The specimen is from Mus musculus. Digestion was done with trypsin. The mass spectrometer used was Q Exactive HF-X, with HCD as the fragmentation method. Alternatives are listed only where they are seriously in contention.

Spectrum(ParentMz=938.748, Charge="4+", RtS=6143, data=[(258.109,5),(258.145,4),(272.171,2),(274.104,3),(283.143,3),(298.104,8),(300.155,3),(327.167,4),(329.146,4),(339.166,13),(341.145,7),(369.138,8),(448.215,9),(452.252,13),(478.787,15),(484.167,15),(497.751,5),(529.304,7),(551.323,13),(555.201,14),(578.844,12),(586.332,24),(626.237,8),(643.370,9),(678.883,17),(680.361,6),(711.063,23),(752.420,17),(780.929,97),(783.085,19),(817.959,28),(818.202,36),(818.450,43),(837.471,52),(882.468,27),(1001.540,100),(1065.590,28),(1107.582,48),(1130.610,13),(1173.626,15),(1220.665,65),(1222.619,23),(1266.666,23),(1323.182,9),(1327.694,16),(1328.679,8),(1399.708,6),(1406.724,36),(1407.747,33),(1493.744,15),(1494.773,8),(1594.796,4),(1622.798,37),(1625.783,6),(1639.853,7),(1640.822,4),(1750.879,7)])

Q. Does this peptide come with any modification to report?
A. Yes, specifically cyclisation to pyroglutamate on the N-terminus.

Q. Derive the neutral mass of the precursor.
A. Evaluating 4 × (m/z − 1.00728) gives 3750.963 Da.

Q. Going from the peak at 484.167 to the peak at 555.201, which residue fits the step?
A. For a gap of 71.034, the match is alanine (A), with residue mass 71.037.

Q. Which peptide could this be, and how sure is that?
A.
1) (pyro)-QDAADAALRVLIGESEKAEQLGFAEVTPVTGASLRR (confidence 0.99)

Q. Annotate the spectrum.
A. 258.11 [internal EQ], 258.15 [internal EK], 274.10 [internal GES], 298.10 [b(3)], 300.16 [internal IGE], 329.15 [internal AEQ], 341.15 [a(4)], 369.14 [b(4)], 448.22 [b(9)^2+], 478.79 [y(9)^2+], 484.17 [b(5)], 497.75 [b(10)^2+], 529.30 [y(10)^2+], 555.20 [b(6)], 578.84 [y(11)^2+], 626.24 [b(7)], 643.37 [y(12)^2+], 678.88 [y(13)^2+], 752.42 [y(14)^2+], 780.93 [y(15)^2+], 837.47 [y(16)^2+], 882.47 [y(25)^3+], 1001.54 [y(19)^2+], 1065.59 [y(20)^2+], 1107.58 [b(11)], 1173.63 [y(22)^2+], 1220.67 [b(12)], 1266.67 [y(24)^2+], 1323.18 [y(25)^2+], 1406.72 [b(14)], 1493.74 [b(15)], 1622.80 [b(16)], 1750.88 [b(17)]

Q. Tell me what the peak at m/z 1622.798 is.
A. The ion observed at m/z 1622.798 is b(16). It represents the first 16 residues (QDAADAALRVLIGESE), charge 1+.

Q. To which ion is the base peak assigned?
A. For m/z 1001.540, the assignment is y(19)^2+: the last 19 residues (AEQLGFAEVTPVTGASLRR), charge 2+.